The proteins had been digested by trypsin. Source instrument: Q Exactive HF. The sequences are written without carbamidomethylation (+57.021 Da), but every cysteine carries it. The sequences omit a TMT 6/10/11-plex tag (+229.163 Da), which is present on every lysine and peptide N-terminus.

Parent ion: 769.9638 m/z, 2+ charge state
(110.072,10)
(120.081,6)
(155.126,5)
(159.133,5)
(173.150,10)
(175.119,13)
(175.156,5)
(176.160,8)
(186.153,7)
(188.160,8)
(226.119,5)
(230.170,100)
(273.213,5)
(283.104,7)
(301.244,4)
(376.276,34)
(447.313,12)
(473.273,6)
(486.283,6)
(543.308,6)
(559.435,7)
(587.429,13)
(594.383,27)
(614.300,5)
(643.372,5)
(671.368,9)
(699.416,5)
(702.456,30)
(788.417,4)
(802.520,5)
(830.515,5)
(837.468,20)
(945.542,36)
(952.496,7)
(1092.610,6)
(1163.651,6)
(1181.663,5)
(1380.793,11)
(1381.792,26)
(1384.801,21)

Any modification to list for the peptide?
None to report.

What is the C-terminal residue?
Lysine (K).

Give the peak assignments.
* 376.276 = y1+
* 447.313 = y2+
* 594.383 = y3+
* 837.468 = y6+
* 952.496 = y7+
* 587.429 = b1+
* 702.456 = b2+
* 830.515 = b4+
* 945.542 = b5+
* 473.273 = b5++
* 1092.610 = b6+
* 1163.651 = b7+
* 559.435 = a1+
* 802.520 = a4+
* 120.081 = Imm-F
* 230.170 = cleaved tag

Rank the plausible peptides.
KDGADFAK
Est. probability: 0.99

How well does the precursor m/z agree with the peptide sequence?
Using the theoretical m/z of 769.9609, one obtains an error of +3.7 ppm.